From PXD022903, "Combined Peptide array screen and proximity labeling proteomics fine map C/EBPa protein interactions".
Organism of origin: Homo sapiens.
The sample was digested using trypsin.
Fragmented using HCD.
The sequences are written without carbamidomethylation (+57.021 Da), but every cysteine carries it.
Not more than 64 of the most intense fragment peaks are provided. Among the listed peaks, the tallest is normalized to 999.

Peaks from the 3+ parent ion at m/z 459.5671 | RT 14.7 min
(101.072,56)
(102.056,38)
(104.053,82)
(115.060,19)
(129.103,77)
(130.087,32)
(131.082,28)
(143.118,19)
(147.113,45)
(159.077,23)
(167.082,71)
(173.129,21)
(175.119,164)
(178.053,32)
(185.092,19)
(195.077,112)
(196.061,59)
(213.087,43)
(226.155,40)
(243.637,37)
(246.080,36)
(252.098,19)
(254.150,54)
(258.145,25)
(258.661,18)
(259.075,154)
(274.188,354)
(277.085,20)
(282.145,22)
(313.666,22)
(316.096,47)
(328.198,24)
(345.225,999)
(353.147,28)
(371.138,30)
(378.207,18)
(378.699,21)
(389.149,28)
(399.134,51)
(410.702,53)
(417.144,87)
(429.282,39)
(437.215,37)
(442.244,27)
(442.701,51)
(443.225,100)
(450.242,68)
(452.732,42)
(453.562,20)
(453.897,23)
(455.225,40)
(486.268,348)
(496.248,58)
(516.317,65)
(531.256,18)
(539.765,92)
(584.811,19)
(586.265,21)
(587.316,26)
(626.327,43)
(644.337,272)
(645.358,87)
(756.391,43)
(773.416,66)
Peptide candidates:
  QGISSMQESGPKK (prob. 99%)
Modifications: none; Formula: C56H97N17O21S; Calculated mass: 1375.6766 Da; Explained intensity: 22%; Bond coverage: 8 of 12; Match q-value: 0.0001; Source protein: Transcription initiation factor IIE subunit beta (GTF2E2, P29084); Species: Homo sapiens; Measured neutral mass: 1375.679 Da; Residues the ladder does not order: Q1-I3, G10-K12
Peak identities: 101.072 is a1; 102.056 is imm. E; 104.053 is imm. M; 129.103 is y1-H2O; 130.087 is y1-NH3; 147.113 is y1; 258.661 is y5^2+; 282.145 is b3-NH3; 378.207 is y7-H2O^2+; 378.699 is y7-NH3^2+; 429.282 is y4; 452.732 is y8^2+; 453.562 is parent-H2O^3+; 453.897 is parent-H2O^3+ M+1; 455.225 is b5-H2O; 496.248 is y9^2+; 516.317 is y5; 531.256 is y10-NH3^2+; 539.765 is y10^2+; 586.265 is b6-H2O; 645.358 is y6; 756.391 is y7-NH3; 773.416 is y7